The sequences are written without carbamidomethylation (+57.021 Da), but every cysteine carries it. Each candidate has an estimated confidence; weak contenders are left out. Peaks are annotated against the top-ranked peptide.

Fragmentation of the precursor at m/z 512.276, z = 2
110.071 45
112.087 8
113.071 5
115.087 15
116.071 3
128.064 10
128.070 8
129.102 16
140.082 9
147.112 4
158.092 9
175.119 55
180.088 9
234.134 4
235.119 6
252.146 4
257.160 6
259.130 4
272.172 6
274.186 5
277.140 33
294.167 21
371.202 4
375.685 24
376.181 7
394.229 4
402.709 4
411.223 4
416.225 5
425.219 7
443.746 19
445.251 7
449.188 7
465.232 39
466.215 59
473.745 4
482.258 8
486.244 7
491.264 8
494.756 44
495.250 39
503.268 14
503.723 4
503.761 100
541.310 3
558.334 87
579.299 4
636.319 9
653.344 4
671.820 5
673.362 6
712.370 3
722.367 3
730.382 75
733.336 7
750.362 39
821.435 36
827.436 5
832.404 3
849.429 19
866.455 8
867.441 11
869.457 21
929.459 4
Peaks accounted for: y1+ +R (175.119) | y2+ +V (274.186) | y4+ +GN (445.251) | y5+ +L (558.334) | y6+ +D (673.362) | y7+ +G (730.382) | y8++ +R (443.746) | b2+ +HR (294.167) | b4+ +GD (466.215) | b5+ +L (579.299) | b6+ +G (636.319) | b7+ +N (750.362) | b7++ (375.685) | b8+ +V (849.429) | b8++ (425.219) | y1-NH3+ (158.092) | y2-NH3+ (257.160) | y3-NH3+ (371.202) | y5-NH3+ (541.310) | y7-H2O+ (712.370) | y8-NH3+ (869.457) | b2-NH3+ (277.140) | b4-NH3+ (449.188) | b7-NH3+ (733.336) | b8-NH3+ (832.404) | a7+ (722.367) | a8+ (821.435) | prec-H2O++ (503.268) | prec-NH3++ (503.761) | immonium H (110.071) | immonium R-NH3 (112.087)
Assignment: HRGDLGNVR, probability 99%
PTMs: none
Calculated mass: 1022.5370 Da
Matched intensity: 70%
Bond coverage: 8 of 8
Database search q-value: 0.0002
Protein match: Copper chaperone for superoxide dismutase (CCS, O14618)
Protein positions: 164-172
Species: Homo sapiens
Measured neutral mass: 1022.537 Da

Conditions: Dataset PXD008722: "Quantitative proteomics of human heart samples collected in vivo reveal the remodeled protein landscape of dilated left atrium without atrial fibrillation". The sample under study is from Homo sapiens. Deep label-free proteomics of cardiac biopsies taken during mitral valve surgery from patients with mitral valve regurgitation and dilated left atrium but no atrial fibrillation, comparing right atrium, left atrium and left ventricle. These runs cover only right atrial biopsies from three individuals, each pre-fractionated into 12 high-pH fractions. Recorded for this sample: material: right atrium biopsy; clinical group: mitral valve regurgitation; fraction: 3. The digest was prepared with trypsin. Which instrument and fragmentation? Q Exactive and HCD.